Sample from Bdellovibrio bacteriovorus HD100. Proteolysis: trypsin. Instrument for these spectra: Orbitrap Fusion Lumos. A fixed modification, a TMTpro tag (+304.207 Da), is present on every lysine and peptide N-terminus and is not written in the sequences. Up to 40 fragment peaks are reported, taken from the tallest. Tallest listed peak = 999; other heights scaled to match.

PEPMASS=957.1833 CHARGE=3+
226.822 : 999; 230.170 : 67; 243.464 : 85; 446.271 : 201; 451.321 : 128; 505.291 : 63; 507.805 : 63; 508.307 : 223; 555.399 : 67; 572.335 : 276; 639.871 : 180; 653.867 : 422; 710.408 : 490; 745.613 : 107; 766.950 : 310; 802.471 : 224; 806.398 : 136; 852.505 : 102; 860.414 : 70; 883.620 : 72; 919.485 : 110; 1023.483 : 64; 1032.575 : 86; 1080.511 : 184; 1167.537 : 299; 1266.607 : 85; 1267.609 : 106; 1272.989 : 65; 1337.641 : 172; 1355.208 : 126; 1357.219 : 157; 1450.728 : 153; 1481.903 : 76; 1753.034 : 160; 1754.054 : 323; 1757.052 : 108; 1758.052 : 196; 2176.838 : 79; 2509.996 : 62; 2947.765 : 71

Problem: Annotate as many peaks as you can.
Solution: 446.271 = y4+, 860.414 = y8+, 1023.483 = y9+, 1080.511 = y10+, 1167.537 = y11+, 1266.607 = y12+, 1337.641 = y13+, 1450.728 = y14+, 508.307 = b3++, 572.335 = b4++, 653.867 = b5++, 710.408 = b6++, 766.950 = b7++, 802.471 = b8++, 1267.609 = y12+ isotope

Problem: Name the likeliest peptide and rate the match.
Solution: YKDQYILAVSGYNANDSAIR
Estimated probability: 99%

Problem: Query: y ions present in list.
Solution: y4, y8, y9, y10, y11, y12, y13 and y14.